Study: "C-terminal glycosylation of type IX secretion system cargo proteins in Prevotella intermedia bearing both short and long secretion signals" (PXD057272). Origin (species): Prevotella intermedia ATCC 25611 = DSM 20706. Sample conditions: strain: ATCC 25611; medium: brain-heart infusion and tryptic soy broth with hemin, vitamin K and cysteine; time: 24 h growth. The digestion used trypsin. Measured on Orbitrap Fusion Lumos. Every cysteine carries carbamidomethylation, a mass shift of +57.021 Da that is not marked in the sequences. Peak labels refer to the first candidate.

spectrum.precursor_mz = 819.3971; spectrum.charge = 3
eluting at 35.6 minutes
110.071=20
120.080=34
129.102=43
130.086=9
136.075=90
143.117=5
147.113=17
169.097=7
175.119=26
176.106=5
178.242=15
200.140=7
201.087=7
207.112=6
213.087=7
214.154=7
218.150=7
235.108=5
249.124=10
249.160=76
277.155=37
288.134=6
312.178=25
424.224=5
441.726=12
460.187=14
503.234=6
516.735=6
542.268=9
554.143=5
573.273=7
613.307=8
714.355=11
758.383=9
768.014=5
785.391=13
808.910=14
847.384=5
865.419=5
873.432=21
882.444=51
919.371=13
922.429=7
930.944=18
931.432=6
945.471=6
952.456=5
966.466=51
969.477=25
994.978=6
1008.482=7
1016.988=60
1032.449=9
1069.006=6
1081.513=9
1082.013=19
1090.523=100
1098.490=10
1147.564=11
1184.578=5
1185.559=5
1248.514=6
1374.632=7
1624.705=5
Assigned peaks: 175.119 (y1 +R), 312.178 (y2 +H), 542.268 (y4 +TE), 613.307 (y5 +A), 714.355 (y6 +T), 785.391 (y7 +A), 882.444 (y8 +P), 441.726 (y8++), 969.477 (y9 +S), 758.383 (y13++), 808.910 (y14++ +T), 873.432 (y15++ +E), 930.944 (y16++ +D), 966.466 (y17++ +A), 1016.988 (y18++ +T), 1090.523 (y19++ +F), 277.155 (b2 +YL), 424.224 (b3 +F), 1374.632 (b11), 1008.482 (b18++), 865.419 (y8-NH3), 952.456 (y9-NH3), 1081.513 (y19-H2O++), 1082.013 (y19-NH3++), 249.160 (a2), 169.097 (internal PA), 249.124 (internal FT), 110.071 (Imm-H), 120.080 (Imm-F), 136.075 (Imm-Y)
Shortlist: {"YLFTADETRYNISPATATEHR": 0.99}
Modified residues: none | Formula: C108H162N30O36 | Precursor error: -3.0 ppm | Explained intensity: 73% | Cleavages seen: 17 of 20 | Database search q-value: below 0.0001 | Neutral mass: 2455.169 Da